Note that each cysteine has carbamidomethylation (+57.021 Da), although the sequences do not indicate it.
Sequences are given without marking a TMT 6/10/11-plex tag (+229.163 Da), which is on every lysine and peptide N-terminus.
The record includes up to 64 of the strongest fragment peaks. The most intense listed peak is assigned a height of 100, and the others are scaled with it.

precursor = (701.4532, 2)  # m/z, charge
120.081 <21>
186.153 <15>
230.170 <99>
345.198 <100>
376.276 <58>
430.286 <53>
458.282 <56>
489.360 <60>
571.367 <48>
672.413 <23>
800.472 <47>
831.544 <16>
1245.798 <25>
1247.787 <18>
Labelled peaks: y1 +K = 376.276, y2 +L = 489.360, y5 +TQI = 831.544, b1 +D = 345.198, b2 +I = 458.282, b3 +L = 571.367, b4 +T = 672.413, b5 +Q = 800.472, a2 = 430.286, cleaved tag = 230.170
Ranking:
* DILTQILK [firm]
Chemical formula: C59[13C]8H118N12[15N]2O17 | Theoretical neutral mass: 1400.9008 Da | Mass error: -6.4 ppm | Share of listed intensity explained: 88% | Bond coverage: 7 of 7 | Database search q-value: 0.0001 | Stretches of unproven order: none

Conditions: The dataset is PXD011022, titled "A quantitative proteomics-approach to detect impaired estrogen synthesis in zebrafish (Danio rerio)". The specimen is from Danio rerio. Sample details: material: liver; time: 21 days exposure. Peptides were generated by digestion with trypsin. The measurements were made on Q Exactive.